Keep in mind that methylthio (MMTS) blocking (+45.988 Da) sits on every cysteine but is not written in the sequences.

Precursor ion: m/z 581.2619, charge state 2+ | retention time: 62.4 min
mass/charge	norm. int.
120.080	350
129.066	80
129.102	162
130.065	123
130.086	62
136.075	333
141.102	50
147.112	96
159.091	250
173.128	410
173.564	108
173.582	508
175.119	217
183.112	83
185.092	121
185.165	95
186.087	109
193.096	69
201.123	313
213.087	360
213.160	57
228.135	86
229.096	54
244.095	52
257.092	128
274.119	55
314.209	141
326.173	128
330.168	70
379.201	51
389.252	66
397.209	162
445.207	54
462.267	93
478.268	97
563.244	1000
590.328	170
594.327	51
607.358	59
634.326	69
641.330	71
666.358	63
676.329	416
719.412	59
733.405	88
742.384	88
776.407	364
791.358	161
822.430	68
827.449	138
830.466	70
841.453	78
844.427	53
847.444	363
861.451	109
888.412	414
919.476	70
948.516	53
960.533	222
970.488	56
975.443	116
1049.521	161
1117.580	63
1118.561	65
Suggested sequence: WSPDIPACAR - very strong
Calculated monoisotopic mass: 1160.5107 Da
Mass error: -1.2 ppm
Matched intensity: 29%
Cleavages seen: 6 of 9
Measured neutral mass: 1160.509 Da
Stretches of unproven order: P6-A9
Peak assignments:
159.091 → immonium W
175.119 → y1+
274.119 → b2+
326.173 → internal-PDI
397.209 → internal-DIPA
563.244 → y5+
676.329 → y6+
791.358 → y7+
888.412 → y8+
975.443 → y9+

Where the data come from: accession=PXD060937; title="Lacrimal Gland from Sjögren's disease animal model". This one is from Mus musculus. Lacrimal glands lysed in 8 M urea buffer, sonicated; 200 µg protein digested with trypsin/Lys-C on S-Trap; nanoLC (C18, 120 min gradient) on Orbitrap Fusion, DDA top-20 HCD, label-free quantitation. Sample conditions: material: lacrimal gland; strain: NOR/LtJ (NOD-derived); health: Sjögren's disease model (dry eye); time: 38 weeks of age; extract: urea lysate, S-Trap tryptic digest. Digested with trypsin. The spectra come from Orbitrap Fusion ETD, and fragmentation was by HCD.